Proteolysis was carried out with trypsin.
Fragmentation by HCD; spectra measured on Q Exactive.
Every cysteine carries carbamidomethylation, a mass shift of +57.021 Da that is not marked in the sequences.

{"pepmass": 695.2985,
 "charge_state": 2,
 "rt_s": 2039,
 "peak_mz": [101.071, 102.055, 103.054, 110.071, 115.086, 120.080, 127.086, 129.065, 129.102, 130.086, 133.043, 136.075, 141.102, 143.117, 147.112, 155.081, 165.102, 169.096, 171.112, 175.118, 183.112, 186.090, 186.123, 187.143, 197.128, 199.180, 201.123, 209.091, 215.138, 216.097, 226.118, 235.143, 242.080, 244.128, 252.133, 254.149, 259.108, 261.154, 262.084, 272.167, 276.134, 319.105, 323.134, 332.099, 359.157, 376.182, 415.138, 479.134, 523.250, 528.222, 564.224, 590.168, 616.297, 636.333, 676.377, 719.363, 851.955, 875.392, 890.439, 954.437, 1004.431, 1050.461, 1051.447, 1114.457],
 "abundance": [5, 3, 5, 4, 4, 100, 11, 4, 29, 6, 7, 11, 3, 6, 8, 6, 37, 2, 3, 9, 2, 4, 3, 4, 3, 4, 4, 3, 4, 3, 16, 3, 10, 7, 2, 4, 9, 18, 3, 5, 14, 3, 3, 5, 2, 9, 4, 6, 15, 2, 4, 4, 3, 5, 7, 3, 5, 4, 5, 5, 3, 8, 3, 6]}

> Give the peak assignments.
147.112 y1, 261.154 y2, 376.182 y3, 523.250 y4, 636.333 y5, 954.437 y8, 1114.457 y9, 276.134 b2, 129.102 y1-H2O, 130.086 y1-NH3, 244.128 y2-NH3, 359.157 y3-NH3, 890.439 y8-CH4SO, 1050.461 y9-CH4SO, 259.108 b2-NH3, 262.084 int(NM(ox)), 319.105 int(GNM(ox)), 332.099 int(CGN), 479.134 int(CGNM(ox)), 101.071 Q immonium, 120.080 F immonium, 133.043 C(cam) immonium

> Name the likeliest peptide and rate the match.
FQCGNM(ox)IFDNK - 0.99

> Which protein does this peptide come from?
Receptor-type tyrosine-protein phosphatase C (PTPRC, P08575, Homo sapiens), residues 342 to 352.

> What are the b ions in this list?
b2.

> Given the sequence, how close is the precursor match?
Calculated m/z: 695.2999; error: -2.1 ppm.

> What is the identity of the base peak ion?
What appears at m/z 120.080 is F immonium, namely the immonium ion of phenylalanine.